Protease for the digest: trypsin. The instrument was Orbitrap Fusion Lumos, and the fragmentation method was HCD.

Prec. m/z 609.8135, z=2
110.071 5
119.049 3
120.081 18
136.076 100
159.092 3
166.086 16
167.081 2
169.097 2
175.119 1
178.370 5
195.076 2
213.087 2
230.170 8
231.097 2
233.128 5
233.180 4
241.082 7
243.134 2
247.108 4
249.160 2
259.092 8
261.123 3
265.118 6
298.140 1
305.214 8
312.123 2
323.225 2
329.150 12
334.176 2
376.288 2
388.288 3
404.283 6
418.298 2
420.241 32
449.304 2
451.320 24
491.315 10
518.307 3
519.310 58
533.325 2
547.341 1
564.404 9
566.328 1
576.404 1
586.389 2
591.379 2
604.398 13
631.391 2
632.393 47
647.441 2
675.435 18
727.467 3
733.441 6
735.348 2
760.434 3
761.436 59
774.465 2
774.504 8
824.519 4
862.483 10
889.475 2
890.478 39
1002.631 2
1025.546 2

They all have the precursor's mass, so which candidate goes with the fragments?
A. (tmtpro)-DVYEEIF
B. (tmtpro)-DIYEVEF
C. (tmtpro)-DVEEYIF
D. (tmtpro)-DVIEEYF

Answer D: (tmtpro)-DVIEEYF. Count of matched b and y ions: 3 for A, 3 for B, 3 for C and 7 for D.

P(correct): 98%
Ions assigned: imm(F) (120.081) | imm(Y) (136.076) | y1 (166.086) | int EE-CO (231.097) | int EE-H2O (241.082) | int IE (243.134) | int EE (259.092) | cleaved tag (305.214) | y2 (329.150) | b1 (420.241) | a2 (491.315) | b2 (519.310) | a3 (604.398) | b3 (632.393) | a4 (733.441) | b4 (761.436) | a5 (862.483) | b5 (890.478)